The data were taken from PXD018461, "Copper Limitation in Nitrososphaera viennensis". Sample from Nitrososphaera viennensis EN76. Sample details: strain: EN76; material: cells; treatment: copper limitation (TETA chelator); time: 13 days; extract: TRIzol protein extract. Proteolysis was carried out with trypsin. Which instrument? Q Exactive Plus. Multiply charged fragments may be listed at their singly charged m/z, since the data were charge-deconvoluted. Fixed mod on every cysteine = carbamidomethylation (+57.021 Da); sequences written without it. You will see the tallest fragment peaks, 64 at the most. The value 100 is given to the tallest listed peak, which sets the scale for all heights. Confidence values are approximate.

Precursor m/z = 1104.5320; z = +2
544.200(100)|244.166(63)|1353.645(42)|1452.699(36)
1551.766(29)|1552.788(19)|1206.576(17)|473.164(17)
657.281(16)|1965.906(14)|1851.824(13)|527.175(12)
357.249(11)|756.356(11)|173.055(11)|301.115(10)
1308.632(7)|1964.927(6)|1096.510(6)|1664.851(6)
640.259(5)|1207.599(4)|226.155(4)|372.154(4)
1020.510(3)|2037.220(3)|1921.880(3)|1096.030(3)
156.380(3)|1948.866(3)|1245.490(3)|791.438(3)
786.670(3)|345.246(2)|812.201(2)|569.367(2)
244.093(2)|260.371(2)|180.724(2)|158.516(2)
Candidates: {"[Carbamyl]-EADNAIVVFGEGGDRYDIPK": 0.90}
Mods: carbamylation on the N-terminus
Elemental formula: C96H146N26O34
Theoretical neutral mass: 2207.0495 Da
Precursor error: -0.0 ppm
Intensity explained: 84%
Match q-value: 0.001
Protein: Uncharacterized protein (NVIE_010650, A0A060HNZ6)
Taxon: Nitrososphaera viennensis
Precursor neutral mass: 2207.049 Da
Assignments:
- 173.055: b1
- 226.155: y2-H2O
- 244.093: b2
- 244.166: y2
- 301.115: int. ADN
- 357.249: y3
- 372.154: int. ADNA
- 473.164: b4
- 527.175: b5-NH3
- 544.200: b5
- 640.259: b6-NH3
- 657.281: b6
- 756.356: b7
- 791.438: y6
- 1020.510: y9
- 1096.030: precursor-NH3^2+
- 1206.576: y11
- 1353.645: y12
- 1452.699: y13
- 1551.766: y14
- 1664.851: y15
- 1851.824: b17
- 1964.927: b18